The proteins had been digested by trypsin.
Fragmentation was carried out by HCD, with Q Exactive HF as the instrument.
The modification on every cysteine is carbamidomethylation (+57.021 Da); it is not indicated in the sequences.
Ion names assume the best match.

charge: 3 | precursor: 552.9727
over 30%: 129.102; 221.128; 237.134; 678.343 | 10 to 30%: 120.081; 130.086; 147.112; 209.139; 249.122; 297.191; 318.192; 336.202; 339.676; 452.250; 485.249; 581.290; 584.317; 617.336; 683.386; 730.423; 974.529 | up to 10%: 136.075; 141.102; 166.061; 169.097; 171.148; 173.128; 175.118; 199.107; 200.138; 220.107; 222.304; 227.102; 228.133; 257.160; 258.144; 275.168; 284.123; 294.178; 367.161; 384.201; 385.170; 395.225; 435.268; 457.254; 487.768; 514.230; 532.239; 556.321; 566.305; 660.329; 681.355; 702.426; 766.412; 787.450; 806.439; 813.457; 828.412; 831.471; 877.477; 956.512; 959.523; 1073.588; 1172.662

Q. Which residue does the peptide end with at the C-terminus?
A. Lysine (K)

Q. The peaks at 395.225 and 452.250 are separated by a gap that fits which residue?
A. The interval measures 57.025 and matches glycine (G), residue mass 57.021.

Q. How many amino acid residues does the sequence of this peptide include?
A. Residues: 15.

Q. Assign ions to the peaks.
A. 120.081 imm. F, 129.102 y1-H2O, 130.086 y1-NH3, 141.102 internal-PA-CO, 147.112 y1, 169.097 internal-PA, 199.107 internal-PE-CO, 200.138 internal-AK, 209.139 internal-VH-CO, 221.128 a2, 227.102 internal-PE, 237.134 internal-VH, 249.122 b2, 284.123 internal-PEG, 294.178 y2, 297.191 internal-PAK, 336.202 internal-VHV, 339.676 y6^2+, 384.201 internal-FVH, 385.170 internal-PEGT, 395.225 y3, 435.268 internal-VHVV, 452.250 y4, 457.254 a4, 485.249 b4, 487.768 y9^2+, 532.239 internal-PEGTF, 556.321 a5, 566.305 b5-H2O, 581.290 y5, 584.317 b5, 660.329 y6-H2O, 678.343 y6, 683.386 b6, 806.439 y7, 877.477 y8, 956.512 y9-H2O, 974.529 y9, 1073.588 y10, 1172.662 y11

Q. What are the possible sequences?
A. TFVHVVPAKPEGTFK
Match probability: 99%
Other candidates: none in contention

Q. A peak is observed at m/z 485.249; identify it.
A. It is b4 at m/z 485.249: the first 4 residues (TFVH), charge 1+.